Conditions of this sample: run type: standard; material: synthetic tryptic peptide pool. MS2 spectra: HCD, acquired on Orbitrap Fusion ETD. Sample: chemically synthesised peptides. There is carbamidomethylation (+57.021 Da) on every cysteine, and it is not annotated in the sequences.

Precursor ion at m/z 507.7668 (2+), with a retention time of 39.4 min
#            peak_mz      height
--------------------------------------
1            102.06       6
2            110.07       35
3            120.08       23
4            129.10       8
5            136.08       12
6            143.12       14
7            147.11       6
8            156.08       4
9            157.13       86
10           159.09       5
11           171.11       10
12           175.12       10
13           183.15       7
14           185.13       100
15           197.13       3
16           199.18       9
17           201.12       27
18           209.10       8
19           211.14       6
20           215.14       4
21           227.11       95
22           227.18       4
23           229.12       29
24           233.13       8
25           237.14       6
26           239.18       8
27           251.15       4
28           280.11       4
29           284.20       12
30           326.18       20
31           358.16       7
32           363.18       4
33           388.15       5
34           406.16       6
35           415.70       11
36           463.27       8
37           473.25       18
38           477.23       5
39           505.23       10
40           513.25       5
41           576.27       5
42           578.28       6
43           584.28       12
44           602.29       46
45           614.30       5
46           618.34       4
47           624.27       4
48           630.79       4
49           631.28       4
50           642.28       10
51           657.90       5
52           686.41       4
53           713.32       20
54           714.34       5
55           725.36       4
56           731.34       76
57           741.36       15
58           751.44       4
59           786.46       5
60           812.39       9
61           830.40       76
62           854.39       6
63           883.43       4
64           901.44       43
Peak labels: immonium E at 102.06, immonium H at 110.07, immonium F at 120.08, internal-AV-CO at 143.12, a2 at 157.13, internal-AV at 171.11, b2 at 185.13, internal-VE-CO at 201.12, y2-H2O at 209.10, y2 at 227.11, internal-VE at 229.12, internal-VH at 237.14, b3 at 284.20, y3 at 326.18, internal-VEE at 358.16, internal-EEF-H2O at 388.15, internal-EEF at 406.16, y7^2 at 415.70, y4 at 473.25, internal-VEEF at 505.23, internal-EFVH at 513.25, y5-H2O at 584.28, y5 at 602.29, y6-H2O at 713.32, y6 at 731.34, y7-H2O at 812.39, y7 at 830.40, y8-H2O at 883.43, y8 at 901.44
Interpretation: LAVEEFVHA (prob. 0.99)
Monoisotopic mass: 1013.5182 Da | Precursor error: +0.8 ppm | Explained intensity: 80% | Bond coverage: 7 of 8 | Neutral mass: 1013.519 Da | Peptide ends: one end was not made by the enzyme | Order taken from the database: H8-A9